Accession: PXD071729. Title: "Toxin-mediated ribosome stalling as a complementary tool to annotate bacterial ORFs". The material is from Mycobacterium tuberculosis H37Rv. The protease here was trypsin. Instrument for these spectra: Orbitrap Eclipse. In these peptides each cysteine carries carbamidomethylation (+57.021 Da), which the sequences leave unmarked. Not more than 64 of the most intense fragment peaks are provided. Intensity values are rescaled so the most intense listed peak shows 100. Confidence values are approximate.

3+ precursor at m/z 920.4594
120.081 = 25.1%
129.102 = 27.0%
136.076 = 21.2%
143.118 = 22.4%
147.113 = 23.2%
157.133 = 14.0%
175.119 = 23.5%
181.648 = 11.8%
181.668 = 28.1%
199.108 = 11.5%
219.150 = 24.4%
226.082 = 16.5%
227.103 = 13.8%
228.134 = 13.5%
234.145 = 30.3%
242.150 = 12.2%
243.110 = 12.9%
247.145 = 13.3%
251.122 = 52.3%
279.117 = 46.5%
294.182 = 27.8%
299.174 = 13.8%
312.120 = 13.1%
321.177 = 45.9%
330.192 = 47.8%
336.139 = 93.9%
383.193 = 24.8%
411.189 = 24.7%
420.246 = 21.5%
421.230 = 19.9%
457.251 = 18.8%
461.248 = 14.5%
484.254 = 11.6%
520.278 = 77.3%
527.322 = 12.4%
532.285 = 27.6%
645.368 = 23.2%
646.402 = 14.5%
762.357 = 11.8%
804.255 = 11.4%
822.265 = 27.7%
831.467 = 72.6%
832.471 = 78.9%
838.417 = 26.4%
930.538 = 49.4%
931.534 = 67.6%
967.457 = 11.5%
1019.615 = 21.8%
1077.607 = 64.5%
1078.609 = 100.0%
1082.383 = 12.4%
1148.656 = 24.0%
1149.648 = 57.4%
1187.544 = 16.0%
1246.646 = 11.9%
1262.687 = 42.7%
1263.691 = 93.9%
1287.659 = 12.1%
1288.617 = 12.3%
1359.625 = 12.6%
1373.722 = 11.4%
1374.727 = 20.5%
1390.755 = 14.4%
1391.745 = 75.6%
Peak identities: 147.113: y1+ +K; 294.182: y2+ +F; 520.278: y4+ +PE; 838.417: y7+ +GAW(+3.99); 967.457: y8+ +E; 1187.544: y10+ +GY; 1359.625: y12+ +AT; 247.145: b2+ +VF; 1287.659: b13+; 129.102: y1-H2O+; 219.150: a2+; 120.081: imm(F); 136.076: imm(Y)
Putative peptide: VFLGVGTGEALNEIATGYEGAW(+3.99)PEFK
Est. probability: 40%
Close rivals: something unlisted (confidence 60%)
Neutral mass: 2758.356 Da